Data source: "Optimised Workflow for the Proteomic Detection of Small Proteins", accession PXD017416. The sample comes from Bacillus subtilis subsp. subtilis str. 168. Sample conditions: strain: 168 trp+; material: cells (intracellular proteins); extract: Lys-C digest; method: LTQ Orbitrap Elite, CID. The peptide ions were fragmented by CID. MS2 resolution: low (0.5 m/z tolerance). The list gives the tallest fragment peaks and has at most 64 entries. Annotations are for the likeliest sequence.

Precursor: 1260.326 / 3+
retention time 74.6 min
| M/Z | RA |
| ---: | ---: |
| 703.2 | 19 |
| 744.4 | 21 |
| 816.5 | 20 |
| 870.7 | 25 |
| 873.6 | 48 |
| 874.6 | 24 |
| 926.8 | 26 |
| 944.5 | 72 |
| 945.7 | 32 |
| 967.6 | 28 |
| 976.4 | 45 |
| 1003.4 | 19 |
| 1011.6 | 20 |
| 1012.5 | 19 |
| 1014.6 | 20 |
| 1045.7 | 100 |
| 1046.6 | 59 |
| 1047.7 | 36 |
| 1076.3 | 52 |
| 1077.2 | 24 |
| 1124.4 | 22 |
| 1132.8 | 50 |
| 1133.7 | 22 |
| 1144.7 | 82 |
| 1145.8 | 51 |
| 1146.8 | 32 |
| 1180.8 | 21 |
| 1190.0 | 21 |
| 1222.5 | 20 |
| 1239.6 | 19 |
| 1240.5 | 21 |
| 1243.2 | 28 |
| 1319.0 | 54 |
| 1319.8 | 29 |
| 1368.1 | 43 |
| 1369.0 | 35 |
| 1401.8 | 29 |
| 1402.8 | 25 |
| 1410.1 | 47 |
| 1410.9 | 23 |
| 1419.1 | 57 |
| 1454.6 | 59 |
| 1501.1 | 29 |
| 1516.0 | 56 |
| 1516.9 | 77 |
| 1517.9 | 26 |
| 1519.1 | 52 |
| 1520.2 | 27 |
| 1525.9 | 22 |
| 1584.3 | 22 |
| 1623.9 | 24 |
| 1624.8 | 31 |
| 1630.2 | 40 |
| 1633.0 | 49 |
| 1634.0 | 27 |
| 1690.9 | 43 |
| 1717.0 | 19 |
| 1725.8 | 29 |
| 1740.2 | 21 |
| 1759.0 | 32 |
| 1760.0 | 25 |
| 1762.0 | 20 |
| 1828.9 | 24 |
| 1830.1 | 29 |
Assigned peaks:
y7 744.4
b8 816.5
y8 873.6
y8+i 874.6
b18^2 926.8
y9 944.5
y9+i 945.7
b19^2 976.4
b20^2 1011.6
b10 1014.6
y10 1045.7
y10+i 1046.6
b21^2 1076.3
b22^2 1132.8
y11 1144.7
y11+i 1145.8
b23-H2O^2 1180.8
b23^2 1190.0
b26^2 1368.1
y13 1401.8
y13+i 1402.8
y14 1516.0
b16 1623.9
b16+i 1624.8
y17 1828.9
Proposed peptide: LN(deam)GGAM(ox)RVPTPNVSLVDLVAELNQEVTAEEVNAALK
Confidence in the match: 0.35
Lower-ranked matches: another sequence or form (0.65)
Precursor neutral mass: 3777.956 Da